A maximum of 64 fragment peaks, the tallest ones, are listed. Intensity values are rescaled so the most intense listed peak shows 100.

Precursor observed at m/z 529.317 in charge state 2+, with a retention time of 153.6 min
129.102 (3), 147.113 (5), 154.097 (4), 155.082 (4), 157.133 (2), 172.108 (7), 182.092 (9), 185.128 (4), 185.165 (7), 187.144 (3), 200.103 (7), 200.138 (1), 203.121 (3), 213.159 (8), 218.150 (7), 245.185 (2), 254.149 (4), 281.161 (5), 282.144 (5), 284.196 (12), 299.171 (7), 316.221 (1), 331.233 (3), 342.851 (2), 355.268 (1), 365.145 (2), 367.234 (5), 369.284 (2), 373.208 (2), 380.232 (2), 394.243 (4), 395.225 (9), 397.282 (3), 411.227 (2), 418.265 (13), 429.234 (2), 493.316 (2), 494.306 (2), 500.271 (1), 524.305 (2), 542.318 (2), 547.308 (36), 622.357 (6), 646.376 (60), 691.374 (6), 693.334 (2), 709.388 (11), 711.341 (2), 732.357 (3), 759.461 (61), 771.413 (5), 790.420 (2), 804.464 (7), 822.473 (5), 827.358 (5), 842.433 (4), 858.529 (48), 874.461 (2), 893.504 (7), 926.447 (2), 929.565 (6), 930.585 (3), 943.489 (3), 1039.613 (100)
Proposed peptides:
1. QAVLVESLAK 99%
Matched intensity: 66%; Bond coverage: 9 of 9; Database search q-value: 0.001; Protein's organism: Schaalia odontolytica
Ions assigned:
y1 +K: 147.113
y2 +A: 218.150
y3 +L: 331.233
y4 +S: 418.265
y5 +E: 547.308
y6 +V: 646.376
y7 +L: 759.461
y7(2+): 380.232
y8 +V: 858.529
y9 +A: 929.565
b2 +QA: 200.103
b3 +V: 299.171
y1-H2O: 129.102
y2-H2O: 200.138
b2-H2O: 182.092
b3-H2O: 281.161
b3-NH3: 282.144
b4-H2O: 394.243
b4-NH3: 395.225
b5-H2O: 493.316
b6-H2O: 622.357
b7-H2O: 709.388
b8-H2O: 822.473
b9-H2O: 893.504
a2: 172.108
LA-CO internal: 157.133
LA internal: 185.128
VL-CO internal: 185.165
VL internal: 213.159
AVL internal: 284.196
LVES internal: 429.234

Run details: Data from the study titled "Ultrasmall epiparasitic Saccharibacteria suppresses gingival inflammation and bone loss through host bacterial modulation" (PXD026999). Origin (species): Schaalia odontolytica. Cells grown 24 h in BHI; SDS boiling, freeze-thaw and washes to purify cell walls; mutanolysin release of cell wall proteins; FASP trypsin digestion; C18 cleanup; nanoLC-MS/MS on Orbitrap Fusion. Sample conditions: material: cell wall; medium: brain heart infusion (BHI) broth; time: 24 h growth; extract: mutanolysin-released cell wall proteins. Digestion protease: trypsin. What were the spectra measured on? Orbitrap Fusion.